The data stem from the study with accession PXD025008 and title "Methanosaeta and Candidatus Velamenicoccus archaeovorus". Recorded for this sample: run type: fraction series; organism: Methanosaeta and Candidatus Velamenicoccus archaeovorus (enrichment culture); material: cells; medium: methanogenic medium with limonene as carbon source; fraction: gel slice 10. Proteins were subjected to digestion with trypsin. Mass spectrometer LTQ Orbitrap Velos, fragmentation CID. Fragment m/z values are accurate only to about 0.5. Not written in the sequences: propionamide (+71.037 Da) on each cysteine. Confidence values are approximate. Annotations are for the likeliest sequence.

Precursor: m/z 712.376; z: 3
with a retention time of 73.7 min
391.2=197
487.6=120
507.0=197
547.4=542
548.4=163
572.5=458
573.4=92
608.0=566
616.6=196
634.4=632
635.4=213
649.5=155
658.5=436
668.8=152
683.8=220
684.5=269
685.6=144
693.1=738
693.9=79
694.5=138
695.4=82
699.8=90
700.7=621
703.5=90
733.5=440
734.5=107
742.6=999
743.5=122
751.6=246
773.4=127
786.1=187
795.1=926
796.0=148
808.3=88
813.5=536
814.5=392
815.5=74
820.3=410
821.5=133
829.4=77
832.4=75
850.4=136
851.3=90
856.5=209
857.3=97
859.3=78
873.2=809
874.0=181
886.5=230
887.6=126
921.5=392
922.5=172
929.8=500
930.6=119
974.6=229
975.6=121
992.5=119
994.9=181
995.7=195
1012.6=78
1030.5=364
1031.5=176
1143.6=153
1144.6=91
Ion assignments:
- 391.2: y3
- 507.0: b10-H2O^2+
- 547.4: y5
- 548.4: y5 isotope
- 572.5: b11^2+
- 608.0: b12^2+
- 634.4: y6
- 635.4: y6 isotope
- 649.5: b13-H2O^2+
- 658.5: b13^2+
- 693.1: b14-H2O^2+
- 733.5: y7
- 734.5: y7 isotope
- 742.6: b15-H2O^2+
- 751.6: b15^2+
- 773.4: b7
- 786.1: b16-H2O^2+
- 795.1: b16^2+
- 820.3: y8
- 821.5: y8 isotope
- 873.2: b18^2+
- 886.5: b8
- 887.6: b8 isotope
- 921.5: y9
- 922.5: y9 isotope
- 929.8: b19^2+
- 974.6: y10-H2O
- 975.6: y10-H2O isotope
- 992.5: y10
- 994.9: b20^2+
- 1030.5: b10
- 1031.5: b10 isotope
- 1143.6: b11
- 1144.6: b11 isotope
Likeliest peptide: IPETM[+15.9949]NAISGLATSVSGVLMK [0.99]
Mods: oxidation on M5; Intensity explained: 70%; Precursor neutral mass: 2134.106 Da; Order not shown by the fragments: I1-A7, S9-G10, G17-V18